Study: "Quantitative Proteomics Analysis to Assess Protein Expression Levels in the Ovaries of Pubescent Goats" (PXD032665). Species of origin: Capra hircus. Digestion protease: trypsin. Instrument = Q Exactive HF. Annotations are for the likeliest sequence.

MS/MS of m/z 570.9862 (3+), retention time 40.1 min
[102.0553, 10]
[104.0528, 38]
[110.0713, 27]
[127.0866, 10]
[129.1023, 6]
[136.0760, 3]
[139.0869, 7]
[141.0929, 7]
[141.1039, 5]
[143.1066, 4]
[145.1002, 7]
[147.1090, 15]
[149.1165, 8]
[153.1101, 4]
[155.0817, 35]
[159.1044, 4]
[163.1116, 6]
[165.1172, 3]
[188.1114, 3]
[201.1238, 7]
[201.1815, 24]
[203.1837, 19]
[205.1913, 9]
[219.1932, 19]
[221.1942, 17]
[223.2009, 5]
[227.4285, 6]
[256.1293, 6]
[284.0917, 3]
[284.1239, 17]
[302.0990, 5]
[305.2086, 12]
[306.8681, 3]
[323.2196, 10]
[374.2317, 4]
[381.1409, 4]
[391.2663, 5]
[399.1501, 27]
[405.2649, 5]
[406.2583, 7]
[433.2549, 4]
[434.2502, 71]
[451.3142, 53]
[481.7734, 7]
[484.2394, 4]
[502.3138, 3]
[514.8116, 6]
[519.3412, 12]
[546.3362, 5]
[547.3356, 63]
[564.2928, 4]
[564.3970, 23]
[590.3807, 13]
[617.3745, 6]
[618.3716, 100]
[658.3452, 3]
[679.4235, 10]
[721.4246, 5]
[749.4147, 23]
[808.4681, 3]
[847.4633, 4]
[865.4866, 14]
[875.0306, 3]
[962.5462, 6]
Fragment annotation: y1 (451.3142) | y2 (564.3970) | y3 (679.4235) | y4 (808.4681) | y5 (865.4866) | y6 (962.5462) | y6++ (481.7734) | b1 (434.2502) | b2 (547.3356) | b3 (618.3716) | b4 (749.4147) | a1 (406.2583) | a2 (519.3412) | a3 (590.3807) | internal-PG-CO (127.0866) | internal-PG (155.0817) | internal-PGE (284.1239) | internal-PGED (399.1501) | immonium E (102.0553) | immonium M (104.0528) | tag ion (305.2086)
Likeliest peptide: (itraq8)-ELAMPGEDLK(itraq8)
Assignment confidence: 99%
PTMs: an iTRAQ 8-plex tag on the N-terminus and an iTRAQ 8-plex tag on K10; Molecular formula: C61[13C]14H127N17[15N]2O23S; Monoisotopic mass: 1709.9483 Da; Mass error: -6.7 ppm; Explained intensity: 64%; Order not fixed by the main ion series: none